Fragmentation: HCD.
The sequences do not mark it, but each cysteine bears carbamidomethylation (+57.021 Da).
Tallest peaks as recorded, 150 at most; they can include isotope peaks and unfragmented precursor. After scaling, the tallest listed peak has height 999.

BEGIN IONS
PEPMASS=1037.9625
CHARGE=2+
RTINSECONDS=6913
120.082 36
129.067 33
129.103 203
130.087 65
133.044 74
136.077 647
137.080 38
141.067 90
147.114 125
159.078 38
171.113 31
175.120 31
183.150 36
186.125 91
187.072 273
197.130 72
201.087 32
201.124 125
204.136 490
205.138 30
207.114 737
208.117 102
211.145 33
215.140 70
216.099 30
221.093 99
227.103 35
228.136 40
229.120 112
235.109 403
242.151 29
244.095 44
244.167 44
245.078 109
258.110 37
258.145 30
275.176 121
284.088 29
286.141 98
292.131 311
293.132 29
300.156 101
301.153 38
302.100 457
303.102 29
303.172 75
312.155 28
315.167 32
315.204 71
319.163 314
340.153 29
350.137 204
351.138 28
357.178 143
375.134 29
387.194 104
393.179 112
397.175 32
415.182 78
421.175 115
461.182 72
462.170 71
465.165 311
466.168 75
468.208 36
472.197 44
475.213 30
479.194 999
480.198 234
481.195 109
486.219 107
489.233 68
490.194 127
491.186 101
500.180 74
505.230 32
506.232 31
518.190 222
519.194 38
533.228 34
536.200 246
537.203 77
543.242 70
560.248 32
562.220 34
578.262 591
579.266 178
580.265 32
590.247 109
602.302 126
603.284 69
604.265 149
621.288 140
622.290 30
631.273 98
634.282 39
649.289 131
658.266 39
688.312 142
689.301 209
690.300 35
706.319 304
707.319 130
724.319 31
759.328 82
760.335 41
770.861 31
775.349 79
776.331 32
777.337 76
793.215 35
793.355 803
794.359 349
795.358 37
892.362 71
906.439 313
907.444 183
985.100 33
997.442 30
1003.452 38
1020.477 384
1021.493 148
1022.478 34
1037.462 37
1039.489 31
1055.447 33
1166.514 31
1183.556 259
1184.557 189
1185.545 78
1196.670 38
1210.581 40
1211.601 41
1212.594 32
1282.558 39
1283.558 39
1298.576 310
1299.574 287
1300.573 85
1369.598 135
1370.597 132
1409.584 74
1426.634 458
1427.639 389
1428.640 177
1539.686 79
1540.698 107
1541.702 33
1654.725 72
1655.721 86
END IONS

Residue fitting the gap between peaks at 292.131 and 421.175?
A gap of 129.044 fits glutamate (E), residue mass 129.043.

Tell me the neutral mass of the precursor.
2073.910 Da, found by subtracting 1.00728 from the m/z and multiplying the difference by 2.

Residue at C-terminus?
It is lysine (K).

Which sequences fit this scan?
AYGEDLGADYNLSQVCDGK (99%)

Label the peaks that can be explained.
479.194: y4, 793.355: y7, 207.114: a2, 136.077: imm Y, 578.262: y5, 204.136: y2, 1426.634: y13, 302.100: int GED, 235.109: b2, 1427.639: y13 iso1, 1020.477: y9, 794.359: y7 iso1, 319.163: y3, 906.439: y8, 292.131: b3, 465.165: int YGED, 1298.576: y11, 706.319: y6, 1299.574: y11 iso1, 187.072: int GE, 1183.556: y10, 536.200: b5, 480.198: y4 iso1, 518.190: b5-H2O, 689.301: y6-NH3, 350.137: int YGE, 129.103: y1-H2O, 1184.557: y10 iso1, 907.444: y8 iso1, 579.266: y5 iso1, 1428.640: y13 iso2, 357.178: int DLGA, 688.312: y6-H2O, 621.288: a6, 1369.598: b13, 1370.597: b13 iso1, 649.289: b6, 707.319: y6 iso1, 201.124: int LS, 147.114: y1, 421.175: b4, 393.179: a4, 229.120: int DL, 245.078: int ED, 208.117: a2 iso1, 221.093: int YG, 631.273: b6-H2O, 286.141: int DLG, 186.125: y2-H2O, 1655.721: y15 iso1, 1300.573: y11 iso2, 759.328: b8-H2O, 775.349: y7-H2O, 415.182: int GEDL, 537.203: b5 iso1, 777.337: b8, 466.168: int YGED iso1, 133.044: imm C(cam), 1409.584: y13-NH3, 461.182: y4-H2O, 1654.725: y15, 462.170: y4-NH3, 892.362: b9, 130.087: y1-NH3, 244.095: int GAD, 760.335: b8-H2O iso1, 228.136: int NL, 1283.558: b12 iso1, 1282.558: b12, 519.194: b5-H2O iso1, 1003.452: y9-NH3, 137.080: imm Y iso1, 301.153: y3-H2O, 159.078: int GE-CO, 795.358: y7 iso2, 690.300: y6-NH3 iso1, 1055.447: b10, 129.067: int GA, 776.331: y7-NH3, 560.248: y5-H2O, 580.265: y5 iso2, 315.167: int NLS, 171.113: int LG, 1166.514: y10-NH3, 216.099: int SQ, 622.290: a6 iso1, 205.138: y2 iso1, 284.088: int GED-H2O, 375.134: int VCD, 303.102: int GED iso1, 242.151: int LGA, 293.132: b3 iso1, 351.138: int YGE iso1